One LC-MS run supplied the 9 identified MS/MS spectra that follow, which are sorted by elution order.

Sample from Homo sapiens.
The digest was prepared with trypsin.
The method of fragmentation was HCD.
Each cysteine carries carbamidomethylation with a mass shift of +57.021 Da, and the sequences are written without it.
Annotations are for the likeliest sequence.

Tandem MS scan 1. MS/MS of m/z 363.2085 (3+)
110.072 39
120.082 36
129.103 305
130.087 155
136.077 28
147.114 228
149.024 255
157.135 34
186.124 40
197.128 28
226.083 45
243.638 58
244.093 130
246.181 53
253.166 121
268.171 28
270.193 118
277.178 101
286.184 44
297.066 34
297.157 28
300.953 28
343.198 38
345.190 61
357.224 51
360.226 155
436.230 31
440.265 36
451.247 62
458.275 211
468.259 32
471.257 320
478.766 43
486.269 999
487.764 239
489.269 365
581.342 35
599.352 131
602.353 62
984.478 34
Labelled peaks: 147.114 (y1 +K); 246.181 (y2 +V); 360.226 (y3 +N); 489.269 (y4 +E); 602.353 (y5 +I); 487.764 (y8^2 +RSE); 270.193 (b2 +IR); 357.224 (b3 +S); 486.269 (b4 +E); 243.638 (b4^2); 599.352 (b5 +I); 471.257 (b8^2 +ENV); 129.103 (y1-18); 130.087 (y1-17); 343.198 (y3-17); 478.766 (y8-18^2); 253.166 (b2-17); 468.259 (b4-18); 581.342 (b5-18); 458.275 (a4); 226.083 (internal-EN-18); 244.093 (internal-EN)
Top hit: IRSEIENVK
P(correct): 0.99
Modified residues: none
Calculated monoisotopic mass: 1086.6033 Da
Source protein: Keratin, type II cytoskeletal 71 (KRT71, Q3SY84)
Species: Homo sapiens

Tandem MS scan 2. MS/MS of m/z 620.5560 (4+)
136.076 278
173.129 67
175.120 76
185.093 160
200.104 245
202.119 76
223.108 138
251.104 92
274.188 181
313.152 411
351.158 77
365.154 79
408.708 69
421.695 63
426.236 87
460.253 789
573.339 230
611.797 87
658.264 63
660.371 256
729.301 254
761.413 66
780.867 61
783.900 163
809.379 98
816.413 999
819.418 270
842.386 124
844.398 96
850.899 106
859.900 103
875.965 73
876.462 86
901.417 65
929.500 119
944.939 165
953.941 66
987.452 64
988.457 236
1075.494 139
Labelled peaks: 175.120 (y1 +R); 274.188 (y2 +V); 202.119 (y3^2 +E); 460.253 (y4 +G); 573.339 (y5 +L); 660.371 (y6 +S); 761.413 (y7 +T); 783.900 (y14^2); 819.418 (y15^2 +A); 875.965 (y16^2 +I); 658.264 (b6); 729.301 (b7 +A); 365.154 (b7^2); 842.386 (b8 +I); 421.695 (b8^2); 780.867 (b14^2); 809.379 (b15^2 +G); 859.900 (b16^2 +T); 953.941 (b18^2 +TS); 850.899 (b16-18^2); 901.417 (b17-18^2); 944.939 (b18-18^2); 200.104 (internal-QA); 876.462 (y16^2+i)
Top hit: SM[+15.9949]SHQAAIASQRFEGTTSLGEVR
P(correct): 0.99
Modified residues: oxidation on M2
Calculated monoisotopic mass: 2478.1921 Da
Source protein: Vacuolar protein sorting-associated protein 26B (VPS26B, Q4G0F5)
Species: Homo sapiens

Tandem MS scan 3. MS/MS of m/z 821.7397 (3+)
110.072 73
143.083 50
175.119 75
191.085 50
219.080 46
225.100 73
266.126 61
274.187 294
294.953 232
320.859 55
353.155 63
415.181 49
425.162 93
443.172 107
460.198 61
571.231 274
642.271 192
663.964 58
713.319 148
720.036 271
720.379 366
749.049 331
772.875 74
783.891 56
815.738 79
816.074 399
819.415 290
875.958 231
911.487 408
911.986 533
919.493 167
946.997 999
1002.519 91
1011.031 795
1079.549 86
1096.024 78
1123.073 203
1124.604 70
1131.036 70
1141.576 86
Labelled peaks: 175.119 (y1 +R); 274.187 (y2 +V); 919.493 (y9); 783.891 (y14^2); 819.415 (y15^2 +A); 875.958 (y16^2 +I); 911.487 (y17^2 +A); 946.997 (y18^2 +A); 1011.031 (y19^2 +Q); 1079.549 (y20^2 +H); 720.036 (y20^3); 1123.073 (y21^2 +S); 749.049 (y21^3); 219.080 (b2 +SM); 443.172 (b4 +SH); 571.231 (b5 +Q); 642.271 (b6 +A); 772.875 (b14^2); 1002.519 (y19-17^2); 425.162 (b4-18); 191.085 (a2); 815.738 (parent-18^3); 816.074 (parent-17^3); 143.083 (internal-AA); 225.100 (internal-SH); 266.126 (internal-HQ); 353.155 (internal-SHQ); 110.072 (immonium H); 911.986 (y17^2+i)
Top hit: SMSHQAAIASQRFEGTTSLGEVR
P(correct): 0.99
Modified residues: none
Calculated monoisotopic mass: 2462.1972 Da
Source protein: Vacuolar protein sorting-associated protein 26B (VPS26B, Q4G0F5)
Species: Homo sapiens

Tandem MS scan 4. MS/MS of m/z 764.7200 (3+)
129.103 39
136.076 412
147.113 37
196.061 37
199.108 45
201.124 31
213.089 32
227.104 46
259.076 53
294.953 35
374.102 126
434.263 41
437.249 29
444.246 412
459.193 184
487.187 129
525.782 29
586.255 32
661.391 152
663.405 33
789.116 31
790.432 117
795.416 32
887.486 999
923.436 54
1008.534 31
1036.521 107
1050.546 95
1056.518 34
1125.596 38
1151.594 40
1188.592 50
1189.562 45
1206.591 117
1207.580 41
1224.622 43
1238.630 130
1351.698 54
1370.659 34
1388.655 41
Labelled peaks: 147.113 (y1 +K); 434.263 (y4 +SSI); 661.391 (y6 +LN); 790.432 (y7 +E); 887.486 (y8 +P); 444.246 (y8^2); 1050.546 (y9 +Y); 525.782 (y9^2); 1151.594 (y10 +T); 1238.630 (y11 +S); 1351.698 (y12 +L); 795.416 (y14^2 +HT); 1008.534 (y18^2); 129.103 (y1-18); 213.089 (b2-64); 259.076 (b2-18); 374.102 (b3-18); 487.187 (b4-18); 586.255 (b5-18); 923.436 (b8-18); 1036.521 (b9-18); 199.108 (internal-PE-28); 201.124 (internal-LS); 227.104 (internal-PE); 437.249 (internal-VVHT); 136.076 (immonium Y)
Top hit: EM[+15.9949]DIVVHTLSTYPELNSSIK
P(correct): 0.99
Modified residues: oxidation on M2
Calculated monoisotopic mass: 2291.1355 Da
Source protein: Vacuolar protein sorting-associated protein 26B (VPS26B, Q4G0F5)
Species: Homo sapiens

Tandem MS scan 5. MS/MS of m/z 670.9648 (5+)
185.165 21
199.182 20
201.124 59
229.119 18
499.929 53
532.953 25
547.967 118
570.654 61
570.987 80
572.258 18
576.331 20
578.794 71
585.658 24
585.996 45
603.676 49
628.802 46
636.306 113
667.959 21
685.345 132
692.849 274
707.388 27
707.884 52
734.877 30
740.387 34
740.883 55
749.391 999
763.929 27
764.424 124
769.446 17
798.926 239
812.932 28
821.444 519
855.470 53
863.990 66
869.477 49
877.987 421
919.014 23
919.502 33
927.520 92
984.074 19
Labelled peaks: 769.446 (y5); 578.794 (y8^2 +EEE); 636.306 (y9^2 +D); 692.849 (y10^2 +I); 749.391 (y11^2 +L); 499.929 (y11^3); 798.926 (y12^2 +V); 532.953 (y12^3); 855.470 (y13^2 +L); 570.654 (y13^3); 229.119 (b2 +DI); 707.884 (b11^2); 764.424 (b12^2 +L); 821.444 (b13^2 +N); 547.967 (b13^3); 877.987 (b14^2 +L); 585.658 (b14^3); 927.520 (b15^2 +V); 740.387 (y11-18^2); 740.883 (y11-17^2); 812.932 (b13-17^2); 869.477 (b14-17^2); 919.014 (b15-17^2); 201.124 (a2); 570.987 (y13^3+i); 585.996 (b14^3+i)
Top hit: DINKKFSVRYYLNLVLIDEEERRYFK
P(correct): 0.90
Modified residues: none
Calculated monoisotopic mass: 3349.7823 Da
Source protein: Vacuolar protein sorting-associated protein 26B (VPS26B, Q4G0F5)
Species: Homo sapiens

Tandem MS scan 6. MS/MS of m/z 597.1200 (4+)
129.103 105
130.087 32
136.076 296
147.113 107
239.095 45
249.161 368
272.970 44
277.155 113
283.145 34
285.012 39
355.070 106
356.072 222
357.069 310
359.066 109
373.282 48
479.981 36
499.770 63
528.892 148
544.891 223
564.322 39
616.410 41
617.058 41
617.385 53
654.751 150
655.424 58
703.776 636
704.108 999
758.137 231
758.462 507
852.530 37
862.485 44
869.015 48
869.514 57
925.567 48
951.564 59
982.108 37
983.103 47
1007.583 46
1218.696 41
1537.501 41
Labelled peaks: 147.113 (y1 +K); 373.282 (y3 +II); 499.770 (y8^2); 617.058 (y15^3); 654.751 (y16^3 +L); 703.776 (y17^3 +F); 758.137 (y18^3 +Y); 277.155 (b2 +IY); 129.103 (y1-18); 130.087 (y1-17); 249.161 (a2); 136.076 (immonium Y); 704.108 (y17^3+i)
Top hit: IYFLLVRIKIKHMEIDIIK
P(correct): 0.90
Modified residues: none
Calculated monoisotopic mass: 2384.4382 Da
Source protein: Vacuolar protein sorting-associated protein 26B (VPS26B, Q4G0F5)
Species: Homo sapiens

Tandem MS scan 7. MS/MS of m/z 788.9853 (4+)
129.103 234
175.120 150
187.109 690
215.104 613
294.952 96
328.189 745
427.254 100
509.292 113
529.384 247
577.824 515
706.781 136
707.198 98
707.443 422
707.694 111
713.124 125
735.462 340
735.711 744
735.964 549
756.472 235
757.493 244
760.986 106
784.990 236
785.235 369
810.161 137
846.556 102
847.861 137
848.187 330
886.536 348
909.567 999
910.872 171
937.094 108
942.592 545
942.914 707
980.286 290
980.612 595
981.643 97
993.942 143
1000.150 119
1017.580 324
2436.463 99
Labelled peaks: 175.120 (y1 +R); 529.384 (y4 +IIK); 757.493 (y6 +ID); 886.536 (y7 +E); 1017.580 (y8 +M); 509.292 (y8^2); 577.824 (y9^2 +H); 706.781 (y17^3); 810.161 (y19^3 +YF); 847.861 (y20^3 +I); 909.567 (y22^3 +GK); 942.592 (y23^3 +V); 980.286 (y24^3 +I); 735.462 (y24^4); 215.104 (b2 +DV); 328.189 (b3 +I); 427.254 (b4 +V); 1000.150 (b17^2); 756.472 (b19^3 +HM); 707.443 (b7-18); 187.109 (a2); 735.711 (y24^4+i); 735.964 (y24^4+2i); 980.612 (y24^3+i)
Top hit: DVIVGKIYFLLVRIKIKHMEIDIIKR
P(correct): 0.90
Modified residues: none
Calculated monoisotopic mass: 3151.9035 Da
Source protein: Vacuolar protein sorting-associated protein 26B (VPS26B, Q4G0F5)
Species: Homo sapiens

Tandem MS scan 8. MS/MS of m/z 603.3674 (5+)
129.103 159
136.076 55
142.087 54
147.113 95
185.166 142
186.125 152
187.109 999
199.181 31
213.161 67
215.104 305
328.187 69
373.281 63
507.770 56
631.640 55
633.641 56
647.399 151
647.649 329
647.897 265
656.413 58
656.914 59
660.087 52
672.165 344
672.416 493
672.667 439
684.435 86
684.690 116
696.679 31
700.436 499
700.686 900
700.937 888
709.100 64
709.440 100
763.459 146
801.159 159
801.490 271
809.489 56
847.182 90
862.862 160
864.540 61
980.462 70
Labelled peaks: 147.113 (y1 +K); 373.281 (y3 +II); 507.770 (y8^2); 660.087 (y16^3); 709.100 (y17^3 +F); 763.459 (y18^3 +Y); 801.159 (y19^3 +I); 862.862 (y21^3 +GK); 215.104 (b2 +DV); 328.187 (b3 +I); 129.103 (y1-18); 187.109 (a2); 136.076 (immonium Y); 709.440 (y17^3+i); 801.490 (y19^3+i)
Top hit: DVIVGKIYFLLVRIKIKHM[+15.9949]EIDIIK
P(correct): 0.90
Modified residues: oxidation on M19
Calculated monoisotopic mass: 3011.7973 Da
Source protein: Vacuolar protein sorting-associated protein 26B (VPS26B, Q4G0F5)
Species: Homo sapiens

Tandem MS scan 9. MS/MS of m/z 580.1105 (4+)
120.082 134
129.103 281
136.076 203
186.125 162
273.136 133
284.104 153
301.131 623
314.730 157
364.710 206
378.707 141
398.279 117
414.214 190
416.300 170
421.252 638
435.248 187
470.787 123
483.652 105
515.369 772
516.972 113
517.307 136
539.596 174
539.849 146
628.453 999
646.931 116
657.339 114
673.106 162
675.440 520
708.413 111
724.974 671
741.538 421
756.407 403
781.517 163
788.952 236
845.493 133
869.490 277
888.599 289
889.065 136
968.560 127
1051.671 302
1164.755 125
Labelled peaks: 416.300 (y3 +RIK); 515.369 (y4 +V); 628.453 (y5 +L); 314.730 (y5^2); 741.538 (y6 +L); 888.599 (y7 +F); 1051.671 (y8 +Y); 1164.755 (y9 +I); 646.931 (y10^2 +K); 675.440 (y11^2 +G); 724.974 (y12^2 +V); 483.652 (y12^3); 781.517 (y13^2 +I); 673.106 (y17^3); 301.131 (b2 +YH); 414.214 (b3 +L); 657.339 (b5 +KD); 756.407 (b6 +V); 378.707 (b6^2); 869.490 (b7 +I); 435.248 (b7^2); 968.560 (b8 +V); 788.952 (b13^2); 845.493 (b14^2 +L); 129.103 (y1-18); 273.136 (a2); 186.125 (internal-GK); 398.279 (internal-IVGK); 120.082 (immonium F); 136.076 (immonium Y)
Top hit: YHLKDVIVGKIYFLLVRIK
P(correct): 0.99
Modified residues: none
Calculated monoisotopic mass: 2316.4086 Da